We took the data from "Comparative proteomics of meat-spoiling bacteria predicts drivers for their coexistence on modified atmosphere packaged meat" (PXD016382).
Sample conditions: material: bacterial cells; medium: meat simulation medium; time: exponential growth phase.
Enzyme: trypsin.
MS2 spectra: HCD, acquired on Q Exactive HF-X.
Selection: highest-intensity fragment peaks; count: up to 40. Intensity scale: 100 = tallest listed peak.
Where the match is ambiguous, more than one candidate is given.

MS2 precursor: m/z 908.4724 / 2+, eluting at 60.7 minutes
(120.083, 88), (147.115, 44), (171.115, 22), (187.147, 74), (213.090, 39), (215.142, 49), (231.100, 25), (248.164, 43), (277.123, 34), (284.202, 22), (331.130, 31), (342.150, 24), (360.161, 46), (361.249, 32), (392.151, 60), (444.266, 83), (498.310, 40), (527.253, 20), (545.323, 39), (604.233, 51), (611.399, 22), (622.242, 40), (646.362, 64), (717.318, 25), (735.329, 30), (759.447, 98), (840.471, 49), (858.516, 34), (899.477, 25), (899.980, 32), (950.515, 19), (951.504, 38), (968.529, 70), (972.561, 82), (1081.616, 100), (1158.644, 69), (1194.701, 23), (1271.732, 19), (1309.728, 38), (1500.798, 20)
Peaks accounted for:
| m/z | ion |
|---|---|
| 1081.616 | y9 |
| 120.083 | imm(F) |
| 968.529 | y8 |
| 646.362 | y11-H2O++ |
| 392.151 | internal FED |
| 604.233 | b5-H2O |
| 840.471 | y7 |
| 360.161 | b3-H2O |
| 147.115 | y1 |
| 248.164 | y2 |
| 498.310 | y4 |
| 622.242 | b5 |
| 213.090 | b2-H2O |
| 951.504 | y8-NH3 |
| 1309.728 | y11 |
| 277.123 | internal FE |
| 361.249 | y3 |
| 735.329 | b6 |
| 717.318 | b6-H2O |
| 231.100 | b2 |
| 1194.701 | y10 |
| 611.399 | y5 |
| 950.515 | y8-H2O |
What it could be:
1. ETFEDIIQNDLHLTK (99%)
Modified residues: none
Chemical formula: C80H126N20O28
Calculated monoisotopic mass: 1814.9050 Da
Precursor mass error: +13.9 ppm
Share of listed intensity explained: 58%
Bonds covered: 11 of 14
From protein: Diaminopimelate decarboxylase (lysA, A0A1D2KJ48)
Species: Brochothrix thermosphacta
Neutral mass: 1814.930 Da
Residues the ladder does not order: E1-T2, F3-E4, N9-D10
Looks chimeric with: TLTGGDLWNVLTTPTAR, 2+, precursor 908.50. Ions: b2 215.142, y4 444.266, y7 759.447, y8 858.516, y9 972.561, y10 1158.644, y11 1271.732, y14 1500.798